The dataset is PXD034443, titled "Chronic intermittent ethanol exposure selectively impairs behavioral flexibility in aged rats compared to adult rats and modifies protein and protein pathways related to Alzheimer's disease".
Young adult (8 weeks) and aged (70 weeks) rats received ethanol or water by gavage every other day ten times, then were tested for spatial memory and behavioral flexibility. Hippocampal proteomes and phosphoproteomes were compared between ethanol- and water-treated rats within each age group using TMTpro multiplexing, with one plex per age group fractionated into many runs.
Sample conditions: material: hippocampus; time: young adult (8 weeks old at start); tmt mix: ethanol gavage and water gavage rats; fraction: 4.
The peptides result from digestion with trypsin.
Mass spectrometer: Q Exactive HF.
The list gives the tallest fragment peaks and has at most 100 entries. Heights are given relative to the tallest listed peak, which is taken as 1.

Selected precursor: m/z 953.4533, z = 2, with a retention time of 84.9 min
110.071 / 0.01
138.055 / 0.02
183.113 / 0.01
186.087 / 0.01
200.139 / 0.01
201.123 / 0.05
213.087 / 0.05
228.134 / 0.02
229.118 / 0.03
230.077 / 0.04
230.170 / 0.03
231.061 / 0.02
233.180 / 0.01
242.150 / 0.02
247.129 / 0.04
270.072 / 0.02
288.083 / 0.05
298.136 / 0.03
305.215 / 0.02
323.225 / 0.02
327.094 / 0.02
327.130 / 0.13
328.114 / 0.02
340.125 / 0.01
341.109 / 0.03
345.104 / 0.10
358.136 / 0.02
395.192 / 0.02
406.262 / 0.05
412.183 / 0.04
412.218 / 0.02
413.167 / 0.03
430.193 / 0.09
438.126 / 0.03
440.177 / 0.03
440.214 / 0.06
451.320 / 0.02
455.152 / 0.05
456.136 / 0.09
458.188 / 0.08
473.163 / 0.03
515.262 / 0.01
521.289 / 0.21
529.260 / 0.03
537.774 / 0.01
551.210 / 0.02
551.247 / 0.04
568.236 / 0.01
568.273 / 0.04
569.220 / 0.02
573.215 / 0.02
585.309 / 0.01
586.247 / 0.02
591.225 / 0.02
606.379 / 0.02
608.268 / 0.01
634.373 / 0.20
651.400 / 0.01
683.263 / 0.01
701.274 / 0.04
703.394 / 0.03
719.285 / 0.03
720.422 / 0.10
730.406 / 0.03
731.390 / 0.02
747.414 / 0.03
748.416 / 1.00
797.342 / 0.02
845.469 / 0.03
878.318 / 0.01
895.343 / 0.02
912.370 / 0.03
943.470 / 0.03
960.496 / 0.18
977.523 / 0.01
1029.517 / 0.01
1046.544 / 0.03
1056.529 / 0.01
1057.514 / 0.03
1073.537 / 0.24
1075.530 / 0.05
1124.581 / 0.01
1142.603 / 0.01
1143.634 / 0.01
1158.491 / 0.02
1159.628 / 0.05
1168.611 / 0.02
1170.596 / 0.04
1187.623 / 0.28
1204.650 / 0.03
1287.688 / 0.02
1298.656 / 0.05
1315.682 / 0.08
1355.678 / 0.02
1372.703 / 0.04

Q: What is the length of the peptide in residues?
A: It has 15 residues.

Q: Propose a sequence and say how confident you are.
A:
1. (+304.21)-TDLNPDNLQGGDDLD: 99%

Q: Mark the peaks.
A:
247.129 → y2
591.225 → y6
719.285 → y7
1158.491 → y11
406.262 → b1
521.289 → b2
634.373 → b3
748.416 → b4
845.469 → b5
960.496 → b6
1187.623 → b8
1315.682 → b9
1372.703 → b10
229.118 → y2-H2O
573.215 → y6-H2O
701.274 → y7-H2O
730.406 → b4-H2O
731.390 → b4-NH3
943.470 → b6-NH3
1056.529 → b7-H2O
1057.514 → b7-NH3
1170.596 → b8-NH3
1298.656 → b9-NH3
1355.678 → b10-NH3
606.379 → a3
720.422 → a4
1159.628 → a8
1287.688 → a9
186.087 → int(QG)
200.139 → int(LN-CO)
213.087 → int(PD)
228.134 → int(LN)
230.077 → int(DN)
231.061 → int(DD)
242.150 → int(LQ)
288.083 → int(GDD)
327.130 → int(NPD)
345.104 → int(GGDD)
358.136 → int(QGGD)
440.214 → int(DLNP)
568.273 → int(PDNLQ)
305.215 → whole tag

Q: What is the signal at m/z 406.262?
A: m/z 406.262 is b1: the first residue (T), charge 1+.

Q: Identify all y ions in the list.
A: y2, y6, y7 and y11.

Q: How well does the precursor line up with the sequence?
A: Since the calculated m/z is 953.4535, the error works out to -0.2 ppm.